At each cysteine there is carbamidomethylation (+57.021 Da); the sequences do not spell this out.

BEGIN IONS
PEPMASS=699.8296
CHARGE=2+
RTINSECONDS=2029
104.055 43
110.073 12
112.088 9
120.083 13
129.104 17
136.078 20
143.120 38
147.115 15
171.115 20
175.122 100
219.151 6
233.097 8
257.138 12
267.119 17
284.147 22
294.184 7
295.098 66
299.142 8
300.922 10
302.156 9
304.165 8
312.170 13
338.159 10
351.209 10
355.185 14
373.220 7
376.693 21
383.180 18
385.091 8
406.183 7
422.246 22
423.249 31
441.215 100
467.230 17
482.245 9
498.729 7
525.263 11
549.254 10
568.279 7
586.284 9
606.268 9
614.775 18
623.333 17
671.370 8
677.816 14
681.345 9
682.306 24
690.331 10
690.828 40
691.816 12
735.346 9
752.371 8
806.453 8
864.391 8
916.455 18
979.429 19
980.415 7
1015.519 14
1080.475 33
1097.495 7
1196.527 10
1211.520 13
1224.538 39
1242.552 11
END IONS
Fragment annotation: 175.12 -> y1+, 304.17 -> y2+, 467.23 -> y3+, 623.33 -> y4+, 752.37 -> y5+, 376.69 -> y5++, 441.22 -> y6++, 498.73 -> y7++, 1097.50 -> y8+, 549.25 -> y8++, 614.78 -> y9++, 171.12 -> b2+, 302.16 -> b3+, 1224.54 -> b10+, 735.35 -> y5-NH3+, 864.39 -> y6-NH3+, 979.43 -> y7-NH3+, 1080.48 -> y8-NH3+, 1211.52 -> y9-NH3+, 284.15 -> b3-H2O+, 143.12 -> a2+, 690.83 -> precursor-H2O++, 233.10 -> int(MT), 104.06 -> immonium M, 112.09 -> immonium R-NH3, 136.08 -> immonium Y
Likeliest peptide: GLMTDEERYER (confidence 99%)
Modifications: none | Error: +14.4 ppm | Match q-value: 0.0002 | Protein match: DNA-directed RNA polymerase subunit beta' (rpoC, P77839) | Protein's organism: Brochothrix thermosphacta

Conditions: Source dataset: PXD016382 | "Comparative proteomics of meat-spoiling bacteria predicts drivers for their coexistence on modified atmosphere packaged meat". The sample: material: bacterial cells; medium: meat simulation medium; time: exponential growth phase. The protease here was trypsin. Tandem mass spectra were obtained on Q Exactive HF-X by means of HCD fragmentation.